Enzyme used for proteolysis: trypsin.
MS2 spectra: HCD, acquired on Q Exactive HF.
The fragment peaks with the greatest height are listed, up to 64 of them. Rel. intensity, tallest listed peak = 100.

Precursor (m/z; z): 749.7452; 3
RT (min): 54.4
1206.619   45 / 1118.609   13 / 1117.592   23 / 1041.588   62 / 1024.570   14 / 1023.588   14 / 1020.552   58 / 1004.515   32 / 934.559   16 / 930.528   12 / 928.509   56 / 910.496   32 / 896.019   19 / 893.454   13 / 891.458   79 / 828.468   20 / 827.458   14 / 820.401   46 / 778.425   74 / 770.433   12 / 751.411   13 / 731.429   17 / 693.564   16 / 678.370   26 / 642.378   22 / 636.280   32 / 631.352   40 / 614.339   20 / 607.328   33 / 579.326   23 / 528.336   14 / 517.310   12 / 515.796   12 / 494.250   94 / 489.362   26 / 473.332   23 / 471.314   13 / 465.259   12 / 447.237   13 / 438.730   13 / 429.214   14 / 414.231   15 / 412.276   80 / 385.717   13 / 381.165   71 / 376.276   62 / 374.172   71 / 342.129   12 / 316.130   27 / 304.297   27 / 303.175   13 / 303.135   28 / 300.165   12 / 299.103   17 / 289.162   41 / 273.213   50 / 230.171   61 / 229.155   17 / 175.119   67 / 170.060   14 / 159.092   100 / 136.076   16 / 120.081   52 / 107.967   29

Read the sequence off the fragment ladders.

The precursor ion (m/z 749.7452, charge 3+) has a neutral mass of 2246.214 Da.

The y ladder begins at 19.018 (water plus a proton) and is read from the C-terminus:
y1 175.119: +156.101 = R
y2 303.175: +128.056 = Q
y4 517.310: +214.135 = tentatively L/I + T, order unknown
y5 631.352: +114.042 = N
y6 778.425: +147.073 = F
y8 1020.552: +242.127 = tentatively E + L/I, order unknown
y9 1206.619: +186.067 = W
Difference between MH+ and the last y ion: 1040.60 = a stretch of undetermined residues

The b-ion series, read from the N-terminus, with a start of 1.007 (one proton):
b2 471.314: +470.307 = tentatively L/I + Q, after taking off the terminal +229.16, order unknown
b3 528.336: +57.022 = G
b4 642.378: +114.042 = N
b5 770.433: +128.055 = Q
b6 827.458: +57.025 = G
b7 928.509: +101.051 = T
b8 1041.588: +113.079 = L/I

So far the sequence reads <gap 470.307>GNQGTLW<gap 242.127>FN<gap 214.135>QR, with masses in place of the unread parts. Any L could be I.

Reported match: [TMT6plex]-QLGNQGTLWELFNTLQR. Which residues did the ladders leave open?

[TMT6plex]-QL accounts for the 470.307 gap (calc. 470.306).
EL accounts for the 242.127 gap (calc. 242.127).
TL accounts for the 214.135 gap (calc. 214.132).
The whole peptide comes to 2246.201 Da, against 2246.214 measured.

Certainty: 99%
Fragment assignments: {"175.119": "y1+", "303.175": "y2+", "517.310": "y4+", "631.352": "y5+", "778.425": "y6+", "1020.552": "y8+", "1206.619": "y9+", "471.314": "b2+", "528.336": "b3+", "642.378": "b4+", "770.433": "b5+", "827.458": "b6+", "928.509": "b7+", "1041.588": "b8+", "910.496": "b7-H2O+", "1023.588": "b8-H2O+", "1024.570": "b8-NH3+", "429.214": "internal LWE", "120.081": "F immonium", "159.092": "W immonium", "230.171": "tag ion"}